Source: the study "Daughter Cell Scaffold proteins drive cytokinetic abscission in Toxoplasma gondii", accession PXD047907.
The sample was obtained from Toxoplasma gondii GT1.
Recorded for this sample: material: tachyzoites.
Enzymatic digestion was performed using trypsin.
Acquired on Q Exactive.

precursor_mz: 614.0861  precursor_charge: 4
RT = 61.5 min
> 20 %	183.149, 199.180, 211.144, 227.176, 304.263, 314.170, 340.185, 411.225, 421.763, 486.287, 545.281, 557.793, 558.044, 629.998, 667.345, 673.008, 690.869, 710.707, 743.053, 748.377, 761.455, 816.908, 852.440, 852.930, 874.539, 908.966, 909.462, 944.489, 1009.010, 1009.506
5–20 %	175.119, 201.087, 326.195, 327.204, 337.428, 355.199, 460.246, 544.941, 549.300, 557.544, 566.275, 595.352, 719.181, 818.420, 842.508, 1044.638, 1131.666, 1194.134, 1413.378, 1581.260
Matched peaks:
- y1, 175.119
- int LP-CO, 183.149
- a2, 199.180
- int EA, 201.087
- int LP, 211.144
- b2, 227.176
- int LEA, 314.170
- int PLE, 340.185
- int PLEA, 411.225
- y7 2+, 421.763
- y4, 460.246
- y8 2+, 486.287
- y13 3+, 544.941
- y19 4+, 557.544
- y16 3+, 629.998
- y17 3+, 673.008
- y11 2+, 690.869
- y18 3+, 710.707
- y19 3+, 743.053
- y12 2+, 748.377
- y13 2+, 816.908
- y7, 842.508
- y14 2+, 852.440
- y15 2+, 908.966
- y15 2+ iso1, 909.462
- y16 2+, 944.489
- y17 2+, 1009.010
- y17 2+ iso1, 1009.506
Suggested sequence: LLPLEALAHDFFDELRLPSTR
Estimated confidence: 0.99
Modified residues: none
Calculated monoisotopic mass: 2452.3114 Da
Organism: Toxoplasma gondii
Precursor neutral mass: 2452.315 Da